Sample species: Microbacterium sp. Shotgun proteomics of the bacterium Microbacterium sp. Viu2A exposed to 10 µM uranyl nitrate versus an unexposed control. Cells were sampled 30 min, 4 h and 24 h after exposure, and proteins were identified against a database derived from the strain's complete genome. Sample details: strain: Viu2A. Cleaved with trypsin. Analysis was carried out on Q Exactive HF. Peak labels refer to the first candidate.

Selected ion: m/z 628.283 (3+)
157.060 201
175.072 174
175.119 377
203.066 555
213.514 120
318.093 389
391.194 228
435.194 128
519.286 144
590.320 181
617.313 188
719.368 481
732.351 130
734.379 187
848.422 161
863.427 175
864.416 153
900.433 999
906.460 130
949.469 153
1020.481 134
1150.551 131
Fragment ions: 175.119 y1 +R | 617.313 y5 | 900.433 y8 +PAD | 203.066 b2 +SD | 318.093 b3 +D | 175.072 a2
Putative peptide: SDDATIDQHPADSAFHR (0.90)
PTMs: none
Molecular formula: C78H115N25O30
Monoisotopic mass: 1881.8242 Da
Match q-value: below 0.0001
Order taken from the database: S1-D2, A4-H9, P10-D12, S13-H16
Likely also present: YRDVTVEATEEAKSER (3+, m/z 628.31): 391.194 y3 | 519.286 y4 | 719.368 y6 | 734.379 b6 | 863.427 b7